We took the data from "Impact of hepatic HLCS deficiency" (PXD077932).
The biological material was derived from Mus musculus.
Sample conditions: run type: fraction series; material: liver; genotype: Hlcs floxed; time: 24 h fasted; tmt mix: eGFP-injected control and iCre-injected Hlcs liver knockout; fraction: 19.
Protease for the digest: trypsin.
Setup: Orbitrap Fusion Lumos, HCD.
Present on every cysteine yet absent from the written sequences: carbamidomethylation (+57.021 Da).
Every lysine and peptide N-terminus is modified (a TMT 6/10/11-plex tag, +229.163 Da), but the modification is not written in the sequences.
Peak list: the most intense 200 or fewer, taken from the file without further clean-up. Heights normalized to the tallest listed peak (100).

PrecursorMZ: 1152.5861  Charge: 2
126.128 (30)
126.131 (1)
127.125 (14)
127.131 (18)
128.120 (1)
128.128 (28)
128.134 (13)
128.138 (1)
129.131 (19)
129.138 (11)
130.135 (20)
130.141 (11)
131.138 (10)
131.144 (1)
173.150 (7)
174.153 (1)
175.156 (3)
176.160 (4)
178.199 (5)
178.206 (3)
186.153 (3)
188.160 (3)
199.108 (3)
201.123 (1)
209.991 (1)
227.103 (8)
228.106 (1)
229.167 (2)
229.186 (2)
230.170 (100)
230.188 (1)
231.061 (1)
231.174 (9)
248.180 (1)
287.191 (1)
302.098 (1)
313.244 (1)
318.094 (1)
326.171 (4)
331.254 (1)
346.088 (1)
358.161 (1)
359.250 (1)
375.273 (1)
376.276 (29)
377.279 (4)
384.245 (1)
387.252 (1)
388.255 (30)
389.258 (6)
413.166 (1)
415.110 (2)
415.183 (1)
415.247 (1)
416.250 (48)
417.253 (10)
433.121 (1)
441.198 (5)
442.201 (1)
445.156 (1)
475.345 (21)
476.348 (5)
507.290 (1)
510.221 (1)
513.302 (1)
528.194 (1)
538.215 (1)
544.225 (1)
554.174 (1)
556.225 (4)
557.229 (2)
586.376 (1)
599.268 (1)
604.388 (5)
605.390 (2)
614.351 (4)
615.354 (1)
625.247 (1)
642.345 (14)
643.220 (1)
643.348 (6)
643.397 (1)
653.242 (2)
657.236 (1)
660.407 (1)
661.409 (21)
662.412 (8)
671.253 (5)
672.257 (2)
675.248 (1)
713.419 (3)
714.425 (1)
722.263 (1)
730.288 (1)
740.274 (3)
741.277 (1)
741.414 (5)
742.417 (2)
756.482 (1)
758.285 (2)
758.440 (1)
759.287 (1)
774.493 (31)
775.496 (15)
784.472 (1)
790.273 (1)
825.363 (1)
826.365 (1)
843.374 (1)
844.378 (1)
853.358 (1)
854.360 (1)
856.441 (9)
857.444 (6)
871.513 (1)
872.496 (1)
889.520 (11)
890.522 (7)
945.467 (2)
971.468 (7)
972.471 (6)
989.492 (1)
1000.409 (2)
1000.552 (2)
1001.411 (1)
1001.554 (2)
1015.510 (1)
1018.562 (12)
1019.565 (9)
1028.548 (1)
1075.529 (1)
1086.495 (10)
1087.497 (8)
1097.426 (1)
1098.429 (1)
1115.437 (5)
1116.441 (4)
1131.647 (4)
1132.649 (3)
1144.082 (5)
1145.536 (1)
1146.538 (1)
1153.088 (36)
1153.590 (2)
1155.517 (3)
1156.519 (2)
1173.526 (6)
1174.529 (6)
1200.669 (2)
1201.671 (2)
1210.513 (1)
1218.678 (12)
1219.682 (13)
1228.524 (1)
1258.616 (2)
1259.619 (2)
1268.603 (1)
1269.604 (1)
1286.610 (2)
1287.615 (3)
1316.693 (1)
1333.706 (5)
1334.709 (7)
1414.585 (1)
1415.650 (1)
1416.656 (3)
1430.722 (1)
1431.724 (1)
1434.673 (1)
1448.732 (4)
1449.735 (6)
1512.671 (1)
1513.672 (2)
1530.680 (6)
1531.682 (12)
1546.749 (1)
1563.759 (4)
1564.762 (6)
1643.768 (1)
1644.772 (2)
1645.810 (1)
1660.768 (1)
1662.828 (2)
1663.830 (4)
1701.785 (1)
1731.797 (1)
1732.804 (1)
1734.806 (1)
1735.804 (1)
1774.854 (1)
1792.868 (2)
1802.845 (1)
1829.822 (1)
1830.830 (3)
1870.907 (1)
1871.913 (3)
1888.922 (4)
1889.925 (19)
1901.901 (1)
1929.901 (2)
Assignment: WPEVDDDSIEDLGEVK
Confidence: 99%
Mods: only the fixed ones; Molecular formula: C96[13C]8H160N20[15N]2O36; Mass error: +0.1 ppm; Protein: Density-regulated protein (Denr, Q9CQJ6); Taxon: Mus musculus; Order not fixed by the main ion series: none
Explained peaks:
mz,ion
376.276,y1
475.345,y2
604.388,y3
661.409,y4
774.493,y5
889.520,y6
1018.562,y7
1131.647,y8
1218.678,y9
1333.706,y10
1448.732,y11
1563.759,y12
1662.828,y13
1888.922,y15
416.250,b1
513.302,b2
642.345,b3
741.414,b4
856.441,b5
971.468,b6
1086.495,b7
1173.526,b8
1286.610,b9
1415.650,b10
1530.680,b11
1643.768,b12
1829.822,b14
359.250,y1-NH3
586.376,y3-H2O
643.397,y4-H2O
756.482,y5-H2O
871.513,y6-H2O
872.496,y6-NH3
1000.552,y7-H2O
1200.669,y9-H2O
1430.722,y11-H2O
1645.810,y13-NH3
1774.854,y14-NH3
1870.907,y15-H2O
1871.913,y15-NH3
1155.517,b8-H2O
1268.603,b9-H2O
1512.671,b11-H2O
388.255,a1
614.351,a3
713.419,a4
1145.536,a8
1258.616,a9
1144.082,precursor-NH3²⁺
199.108,internal-PE-CO
201.123,internal-SI
227.103,internal-PE
231.061,internal-DD
318.094,internal-DDS
326.171,internal-PEV
346.088,internal-DDD
358.161,internal-IED
415.183,internal-EDLG
433.121,internal-DDDS
441.198,internal-PEVD
445.156,internal-VDDD
556.225,internal-PEVDD
671.253,internal-PEVDDD
230.170,whole tag
126.128,reporter
126.131,reporter
127.125,reporter
127.131,reporter
128.128,reporter
128.134,reporter
128.138,reporter
129.131,reporter
129.138,reporter
130.135,reporter
130.141,reporter
131.138,reporter
131.144,reporter
228.106,internal-PE 13C
231.174,whole tag 13C
377.279,y1 13C
389.258,a1 13C
417.253,b1 13C
442.201,internal-PEVD 13C
476.348,y2 13C
557.229,internal-PEVDD 13C
605.390,y3 13C
615.354,a3 13C
643.348,b3 13C
662.412,y4 13C
672.257,internal-PEVDDD 13C
714.425,a4 13C
742.417,b4 13C
775.496,y5 13C
857.444,b5 13C
890.522,y6 13C
972.471,b6 13C
1001.554,y7-H2O 13C
1019.565,y7 13C
1087.497,b7 13C
1132.649,y8 13C
1146.538,a8 13C
1156.519,b8-H2O 13C
1174.529,b8 13C
1201.671,y9-H2O 13C
1219.682,y9 13C
1259.619,a9 13C
1269.604,b9-H2O 13C
1334.709,y10 13C
1431.724,y11-H2O 13C
1449.735,y11 13C
1564.762,y12 13C
1644.772,b12 13C